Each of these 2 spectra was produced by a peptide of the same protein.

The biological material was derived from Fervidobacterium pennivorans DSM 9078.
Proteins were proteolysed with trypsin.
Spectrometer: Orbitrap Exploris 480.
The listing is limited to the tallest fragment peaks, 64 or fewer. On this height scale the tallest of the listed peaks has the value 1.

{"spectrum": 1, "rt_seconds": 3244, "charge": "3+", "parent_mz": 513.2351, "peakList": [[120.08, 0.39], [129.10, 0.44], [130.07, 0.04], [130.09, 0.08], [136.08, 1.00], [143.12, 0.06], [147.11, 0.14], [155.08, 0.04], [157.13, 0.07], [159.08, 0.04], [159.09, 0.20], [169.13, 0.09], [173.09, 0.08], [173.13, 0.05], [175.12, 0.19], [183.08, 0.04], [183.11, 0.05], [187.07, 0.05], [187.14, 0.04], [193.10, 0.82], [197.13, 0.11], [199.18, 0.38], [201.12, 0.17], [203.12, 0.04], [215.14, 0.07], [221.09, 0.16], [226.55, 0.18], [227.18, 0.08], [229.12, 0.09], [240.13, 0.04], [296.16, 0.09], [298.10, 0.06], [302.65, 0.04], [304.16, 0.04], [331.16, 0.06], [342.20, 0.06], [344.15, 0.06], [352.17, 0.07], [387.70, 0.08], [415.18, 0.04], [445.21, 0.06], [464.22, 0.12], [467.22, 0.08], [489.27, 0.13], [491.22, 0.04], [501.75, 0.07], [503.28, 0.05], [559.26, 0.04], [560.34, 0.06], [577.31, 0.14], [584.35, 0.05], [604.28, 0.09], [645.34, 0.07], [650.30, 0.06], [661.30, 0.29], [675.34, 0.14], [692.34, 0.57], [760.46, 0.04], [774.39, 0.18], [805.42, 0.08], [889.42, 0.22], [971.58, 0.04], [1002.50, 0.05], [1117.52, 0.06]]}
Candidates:
1. GYEADLDLGHYER (high)
Assigned peaks: 136.08 imm. Y, 193.10 a2, 661.30 y5, 889.42 y7, 175.12 y1, 774.39 y6, 201.12 internal DL-CO, 221.09 b2, 229.12 internal DL, 604.28 y4, 467.22 y3, 387.70 y6++, 501.75 y8++, 342.20 internal LDL, 344.15 internal DLD, 445.21 y7++, 1117.52 y9, 650.30 y11-H2O++, 331.16 y5++, 187.07 internal AD, 1002.50 y8, 415.18 internal ADLD, 559.26 y9++, 302.65 y4++, 304.16 y2, 159.08 internal AD-CO

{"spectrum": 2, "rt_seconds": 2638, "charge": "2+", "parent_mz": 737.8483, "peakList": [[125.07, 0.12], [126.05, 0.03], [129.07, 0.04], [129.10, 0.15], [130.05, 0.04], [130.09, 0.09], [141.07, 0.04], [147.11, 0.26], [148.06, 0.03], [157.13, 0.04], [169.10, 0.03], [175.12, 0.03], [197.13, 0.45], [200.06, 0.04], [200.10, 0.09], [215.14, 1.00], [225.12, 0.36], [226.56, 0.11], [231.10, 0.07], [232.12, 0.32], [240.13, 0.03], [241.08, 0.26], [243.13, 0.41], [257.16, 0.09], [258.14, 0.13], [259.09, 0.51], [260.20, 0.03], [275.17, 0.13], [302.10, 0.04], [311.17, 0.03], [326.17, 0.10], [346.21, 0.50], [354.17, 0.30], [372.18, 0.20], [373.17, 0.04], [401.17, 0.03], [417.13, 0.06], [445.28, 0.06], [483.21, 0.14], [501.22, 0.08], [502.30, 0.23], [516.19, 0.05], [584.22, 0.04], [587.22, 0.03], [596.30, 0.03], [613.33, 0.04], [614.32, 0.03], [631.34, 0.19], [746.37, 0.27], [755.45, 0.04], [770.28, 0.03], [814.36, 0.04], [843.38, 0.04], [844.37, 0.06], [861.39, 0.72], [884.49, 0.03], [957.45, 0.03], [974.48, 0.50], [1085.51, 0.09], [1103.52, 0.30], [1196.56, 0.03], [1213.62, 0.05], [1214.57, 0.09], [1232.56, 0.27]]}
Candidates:
1. ELEELDDEGVAQK (high)
Assigned peaks: 215.14 a2, 861.39 y8, 259.09 internal EE, 974.48 y9, 346.21 y3, 243.13 b2, 225.12 b2-H2O, 1103.52 y10, 354.17 b3-H2O, 746.37 y7, 1232.56 y11, 147.11 y1, 241.08 internal EE-H2O, 502.30 y5, 372.18 b3, 631.34 y6, 129.10 y1-H2O, 483.21 b4-H2O, 275.17 y2, 258.14 y2-NH3, 1085.51 y10-H2O, 200.10 internal AQ, 130.09 y1-NH3, 257.16 y2-H2O, 501.22 b4, 231.10 internal EE-CO, 844.37 y8-NH3, 445.28 y4, 417.13 internal DDEG, 613.33 y6-H2O, 843.38 y8-H2O, 302.10 internal DEG, 596.30 b5-H2O, 401.17 internal DEGV, 614.32 y6-NH3, 957.45 y9-NH3

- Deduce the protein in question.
  CTP synthase (pyrG, H9UB52).

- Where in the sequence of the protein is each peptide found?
  GYEADLDLGHYER (66-78), ELEELDDEGVAQK (319-331).

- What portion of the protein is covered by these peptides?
  They cover 5% of the protein, 26 of its 525 residues.